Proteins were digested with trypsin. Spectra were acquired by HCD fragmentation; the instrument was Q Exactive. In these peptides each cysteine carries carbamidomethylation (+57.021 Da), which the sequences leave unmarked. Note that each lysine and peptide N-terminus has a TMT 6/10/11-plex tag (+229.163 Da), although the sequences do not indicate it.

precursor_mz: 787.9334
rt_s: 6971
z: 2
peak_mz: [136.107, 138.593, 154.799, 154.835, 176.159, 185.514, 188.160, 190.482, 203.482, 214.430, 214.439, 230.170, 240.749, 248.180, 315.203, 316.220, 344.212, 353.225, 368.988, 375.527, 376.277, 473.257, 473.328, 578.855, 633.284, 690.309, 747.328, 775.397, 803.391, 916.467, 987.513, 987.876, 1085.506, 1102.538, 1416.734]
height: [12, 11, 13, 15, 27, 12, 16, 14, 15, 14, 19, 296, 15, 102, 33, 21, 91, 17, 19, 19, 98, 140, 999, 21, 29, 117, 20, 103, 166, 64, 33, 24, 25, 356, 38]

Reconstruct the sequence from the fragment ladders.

For the precursor at m/z 787.9334 in charge state 2+, the neutral mass is 1573.852 Da.

b fragments, read from the N-terminus, starting with one proton (1.007):
b1 344.212: +343.205 = N with the terminal +229.16
b2 473.257: +129.045 = E
b3 633.284: +160.027 = C(+57.02)
b4 690.309: +57.025 = G
b5 803.391: +113.082 = L/I
b6 916.467: +113.076 = L/I
b7 987.513: +71.046 = A
b8 1102.538: +115.025 = D
MH+ minus water minus the last b ion: 454.31 = a gap, perhaps K(+229.16) + P

That gives NECGLLAD<gap 454.31>; these steps do not settle the rest. I and L are not distinguished.

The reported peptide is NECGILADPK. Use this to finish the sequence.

- PK(+229.16): calculated 454.311, observed 454.31
The whole peptide comes to 1573.854 Da, against 1573.852 measured.

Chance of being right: 0.99
Peak assignments:
| m/z | ion |
|---|---|
| 473.328 | y2 |
| 1102.538 | b8 |
| 230.170 | whole tag |
| 803.391 | b5 |
| 473.257 | b2 |
| 690.309 | b4 |
| 775.397 | a5 |
| 376.277 | y1 |
| 344.212 | b1 |
| 916.467 | b6 |
| 987.513 | b7 |
| 633.284 | b3 |
| 1085.506 | b8-NH3 |
| 316.220 | a1 |